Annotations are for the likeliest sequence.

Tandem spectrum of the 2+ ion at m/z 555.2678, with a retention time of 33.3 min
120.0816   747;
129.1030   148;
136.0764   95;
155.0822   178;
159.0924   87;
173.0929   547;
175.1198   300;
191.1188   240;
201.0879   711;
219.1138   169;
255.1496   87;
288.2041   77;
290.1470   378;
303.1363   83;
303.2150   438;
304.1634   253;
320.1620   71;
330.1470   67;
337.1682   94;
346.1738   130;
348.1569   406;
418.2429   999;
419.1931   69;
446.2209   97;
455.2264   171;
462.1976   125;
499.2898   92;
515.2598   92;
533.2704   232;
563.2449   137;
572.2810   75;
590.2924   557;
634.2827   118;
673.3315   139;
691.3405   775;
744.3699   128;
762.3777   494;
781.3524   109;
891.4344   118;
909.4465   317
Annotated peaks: 303.2150 = y2, 418.2429 = y3, 533.2704 = y4, 590.2924 = y5, 691.3405 = y6, 346.1738 = y6(2+), 762.3777 = y7, 909.4465 = y8, 455.2264 = y8(2+), 201.0879 = b2, 348.1569 = b3, 419.1931 = b4, 129.1030 = y1-H2O, 515.2598 = y4-H2O, 572.2810 = y5-H2O, 673.3315 = y6-H2O, 337.1682 = y6-H2O(2+), 744.3699 = y7-H2O, 891.4344 = y8-H2O, 446.2209 = y8-H2O(2+), 330.1470 = b3-H2O, 173.0929 = a2, 320.1620 = a3, 191.1188 = FA-CO internal, 219.1138 = FA internal, 120.0816 = F immonium
Leading candidate: AEFATGN[Deamidated]DRK
Certainty: secure
Mods: deamidation on N7; Molecular formula: C46H72N14O18; Calculated monoisotopic mass: 1108.5149 Da; Error: +5.5 ppm; Explained intensity: 79%; Precursor neutral mass: 1108.521 Da; Order not shown by the fragments: A1-E2, R9-K10

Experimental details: Taxon: Homo sapiens. Fragmentation type: HCD.